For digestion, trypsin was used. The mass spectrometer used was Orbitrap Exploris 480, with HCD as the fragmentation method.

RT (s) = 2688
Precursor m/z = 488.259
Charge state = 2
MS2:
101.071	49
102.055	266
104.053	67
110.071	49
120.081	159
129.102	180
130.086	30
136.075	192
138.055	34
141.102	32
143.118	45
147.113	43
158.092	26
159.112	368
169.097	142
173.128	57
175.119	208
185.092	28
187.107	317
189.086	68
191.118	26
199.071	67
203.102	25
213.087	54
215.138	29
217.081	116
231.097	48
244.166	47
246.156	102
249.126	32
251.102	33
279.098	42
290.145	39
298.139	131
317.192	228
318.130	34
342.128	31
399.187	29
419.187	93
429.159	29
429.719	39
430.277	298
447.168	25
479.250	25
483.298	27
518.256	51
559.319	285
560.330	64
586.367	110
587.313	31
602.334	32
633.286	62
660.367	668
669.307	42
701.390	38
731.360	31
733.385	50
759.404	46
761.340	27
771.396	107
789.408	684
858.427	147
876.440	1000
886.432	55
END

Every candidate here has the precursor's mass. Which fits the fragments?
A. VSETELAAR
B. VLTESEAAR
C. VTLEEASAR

A
Matched b and y ions by option: 9 for A, 4 for B and 3 for C.

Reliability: firm, 99%
Peak annotations:
m/z 876.440: y8
m/z 789.408: y7
m/z 660.367: y6
m/z 159.112: a2
m/z 187.107: b2
m/z 430.277: y4
m/z 559.319: y5
m/z 102.055: imm E
m/z 317.192: y3
m/z 175.119: y1
m/z 858.427: y8-18
m/z 169.097: b2-18
m/z 298.139: b3-18
m/z 217.081: SE internal
m/z 771.396: y7-18
m/z 246.156: y2
m/z 189.086: SE-28 internal
m/z 199.071: SE-18 internal
m/z 213.087: ET-18 internal
m/z 231.097: ET internal
m/z 429.719: y8-18^2+
m/z 318.130: SET internal
m/z 399.187: b4-18
m/z 158.092: y1-17
m/z 479.250: p-18^2+
m/z 203.102: ET-28 internal
m/z 447.168: SETE internal
Apparently also in the isolation window: LKETVEQDVEDR (3+), giving y2 290.145, y3 419.187, y4 518.256, y5 633.286, y6 761.340